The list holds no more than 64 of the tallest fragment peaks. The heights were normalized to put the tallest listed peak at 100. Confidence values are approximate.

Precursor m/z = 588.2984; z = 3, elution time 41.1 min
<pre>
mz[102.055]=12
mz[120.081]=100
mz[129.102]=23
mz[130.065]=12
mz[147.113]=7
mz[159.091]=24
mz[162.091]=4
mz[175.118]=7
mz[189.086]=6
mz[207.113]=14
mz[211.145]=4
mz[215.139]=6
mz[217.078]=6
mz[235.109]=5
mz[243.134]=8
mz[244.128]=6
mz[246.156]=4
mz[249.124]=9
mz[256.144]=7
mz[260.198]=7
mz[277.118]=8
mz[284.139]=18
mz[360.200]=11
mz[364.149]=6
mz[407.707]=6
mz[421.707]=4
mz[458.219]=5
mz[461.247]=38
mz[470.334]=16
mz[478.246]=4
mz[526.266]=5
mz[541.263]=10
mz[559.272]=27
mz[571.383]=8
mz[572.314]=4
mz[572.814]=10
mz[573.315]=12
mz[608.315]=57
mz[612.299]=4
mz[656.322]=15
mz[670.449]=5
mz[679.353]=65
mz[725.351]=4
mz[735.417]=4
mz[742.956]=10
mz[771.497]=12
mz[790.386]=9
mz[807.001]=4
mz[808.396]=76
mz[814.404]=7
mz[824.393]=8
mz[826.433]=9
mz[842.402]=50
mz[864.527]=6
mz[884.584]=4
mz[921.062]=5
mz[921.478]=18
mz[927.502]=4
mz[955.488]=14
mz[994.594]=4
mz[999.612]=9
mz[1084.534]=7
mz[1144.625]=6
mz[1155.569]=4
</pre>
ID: KDDVTPWLEAFTNAR
Estimated probability: 0.99
Not ruled out: none found
Modifications: none | Molecular formula: C79H119N21O25 | Monoisotopic mass: 1761.8686 Da | Precursor error: +2.7 ppm | Backbone bonds with an ion: 12 of 14 | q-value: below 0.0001
Ions assigned: 102.055 is imm(E) | 120.081 is imm(F) | 159.091 is imm(W) | 175.118 is y1 | 215.139 is int LE-CO | 243.134 is int LE | 244.128 is b2 | 246.156 is y2 | 249.124 is int FT | 256.144 is int PW-CO | 284.139 is int PW | 360.200 is y3 | 421.707 is b7^2+ | 458.219 is b4 | 461.247 is y4 | 478.246 is b8^2+ | 526.266 is int PWLE | 541.263 is b5-H2O | 559.272 is b5 | 608.315 is y5 | 656.322 is b6 | 679.353 is y6 | 790.386 is y7-H2O | 808.396 is y7 | 814.404 is a7 | 824.393 is b7-H2O | 842.402 is b7 | 921.478 is y8 | 955.488 is b8 | 1084.534 is b9 | 1155.569 is b10
Another precursor seems to contribute: FSEFLDKPFLKDLTVTPIIK, charge 4, m/z 588.59; its peaks: 147.113 is y1 | 235.109 is b2 | 260.198 is y2 | 364.149 is b3 | 470.334 is y4 | 571.383 is y5 | 670.449 is y6 | 771.497 is y7 | 884.584 is y8 | 999.612 is y9

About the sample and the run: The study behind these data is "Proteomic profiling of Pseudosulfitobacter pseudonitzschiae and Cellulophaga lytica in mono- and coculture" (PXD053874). The study covers Cellulophaga lytica and Pseudosulfitobacter pseudonitzschiae. The digestion used trypsin. Spectra were acquired by HCD fragmentation; the instrument was Orbitrap Exploris 480.